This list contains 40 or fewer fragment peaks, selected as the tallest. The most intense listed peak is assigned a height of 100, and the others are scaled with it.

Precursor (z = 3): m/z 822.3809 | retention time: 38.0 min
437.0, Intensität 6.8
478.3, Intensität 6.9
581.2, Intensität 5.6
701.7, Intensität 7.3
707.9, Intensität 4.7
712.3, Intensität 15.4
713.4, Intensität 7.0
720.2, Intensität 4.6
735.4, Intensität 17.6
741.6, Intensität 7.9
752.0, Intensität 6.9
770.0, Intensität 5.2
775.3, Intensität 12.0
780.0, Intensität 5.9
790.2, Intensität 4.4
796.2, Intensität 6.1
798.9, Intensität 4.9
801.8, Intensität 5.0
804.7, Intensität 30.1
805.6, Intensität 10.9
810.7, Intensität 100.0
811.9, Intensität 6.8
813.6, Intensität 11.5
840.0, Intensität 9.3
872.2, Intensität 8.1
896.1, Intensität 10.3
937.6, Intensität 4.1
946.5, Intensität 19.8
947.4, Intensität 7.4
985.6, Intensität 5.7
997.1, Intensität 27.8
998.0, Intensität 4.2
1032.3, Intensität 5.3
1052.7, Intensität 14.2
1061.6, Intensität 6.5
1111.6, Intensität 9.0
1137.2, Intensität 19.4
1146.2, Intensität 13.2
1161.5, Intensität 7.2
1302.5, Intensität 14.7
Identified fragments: y4 478.3; y6 +PH 712.3; y7 +C[Carbamidomethyl] 872.2; y7++ 437.0; y8 +C[Carbamidomethyl] 1032.3; y9 +E 1161.5; y9++ 581.2; y12++ +LFQ 775.3; y14++ +IK 896.1; y15++ +T 946.5; y16++ +T 997.1; y17+++ +Q 707.9; y18++ +T 1111.6; y18+++ 741.6; b19++ 1146.2; y15-H2O++ 937.6; b16-H2O++ 985.6; b19-H2O++ 1137.2; y6 M+1 713.4
Proposed sequence: ENTQTTIKLFQEC[Carbamidomethyl]C[Carbamidomethyl]PHSTDR - confident
Modified residues: carbamidomethylation on C13 and carbamidomethylation on C14; Chemical formula: C101H161N31O37S2; Theoretical neutral mass: 2464.1111 Da; Explained intensity: 41%; From protein: Heterogeneous nuclear ribonucleoprotein K (HNRNPK, P61978); Protein's organism: Homo sapiens; Neutral mass: 2464.121 Da; Stretches of unproven order: E1-N2, I7-K8, L9-Q11, P15-H16, S17-D19

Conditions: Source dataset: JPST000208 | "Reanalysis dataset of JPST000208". Sampled organism(s): Homo sapiens. SILAC-labelled cell lysates (SW480 light, SW620 heavy) mixed, digested, separated by strong cation exchange fractionation followed by reversed-phase nanoLC-MS/MS with CID on an LTQ Orbitrap Velos. Sample details: material: cultured cells; health: colorectal cancer; mixed cell lines: SW480 (non-metastatic) and SW620 (metastatic). Protease: trypsin. The peptides were measured on LTQ Orbitrap Velos. Expect fragment mass errors of up to 0.5 m/z.